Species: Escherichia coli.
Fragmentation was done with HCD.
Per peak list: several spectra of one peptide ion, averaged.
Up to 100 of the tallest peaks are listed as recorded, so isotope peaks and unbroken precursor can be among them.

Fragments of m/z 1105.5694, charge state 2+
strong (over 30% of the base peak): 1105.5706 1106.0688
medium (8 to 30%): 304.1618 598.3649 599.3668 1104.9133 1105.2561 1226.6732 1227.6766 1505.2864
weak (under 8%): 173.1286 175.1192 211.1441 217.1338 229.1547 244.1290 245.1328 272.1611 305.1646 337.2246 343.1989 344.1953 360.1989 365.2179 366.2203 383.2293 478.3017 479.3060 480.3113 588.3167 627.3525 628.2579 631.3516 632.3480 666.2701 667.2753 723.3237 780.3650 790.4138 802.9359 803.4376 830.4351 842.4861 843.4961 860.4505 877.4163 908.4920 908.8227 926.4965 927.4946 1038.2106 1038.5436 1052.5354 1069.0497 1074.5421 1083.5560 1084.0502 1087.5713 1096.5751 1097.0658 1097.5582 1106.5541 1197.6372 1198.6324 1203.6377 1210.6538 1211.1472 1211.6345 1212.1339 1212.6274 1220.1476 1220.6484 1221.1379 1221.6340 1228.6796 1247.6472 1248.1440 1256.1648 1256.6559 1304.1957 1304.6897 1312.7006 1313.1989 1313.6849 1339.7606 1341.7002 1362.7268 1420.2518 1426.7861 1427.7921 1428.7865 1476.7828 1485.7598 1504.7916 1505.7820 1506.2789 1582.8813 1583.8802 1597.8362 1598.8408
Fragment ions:
y1 +R 175.1192
y3 +AN 360.1989
y5 +VE 588.3167
y7 +IE 830.4351
y11 1226.6732
y12 +I 1339.7606
y13 +S 1426.7861
y15 +GV 1582.8813
y16^2 +D(+21.98) 860.4505
b5 628.2579
b3-H2O 344.1953
b6-H2O 667.2753
p-H2O^2 1096.5751
p^2 1105.5706
internal-GVS 244.1290
p-H2O^2 M+1 1097.0658
p-H2O^2 M+2 1097.5582
p^2 M+1 1106.0688
p^2 M+2 1106.5541
y11 M+1 1227.6766
y11 M+2 1228.6796
y13 M+1 1427.7921
y13 M+2 1428.7865
y15 M+1 1583.8802
Leading candidate: IFTEDGVSIPVTVIEVEANR + a sodium ion in place of a proton (+21.982 Da) (site open)
Confidence in the match: 99%
Protein: Large ribosomal subunit protein uL3 (rplC, P60438)
Residues: 14-33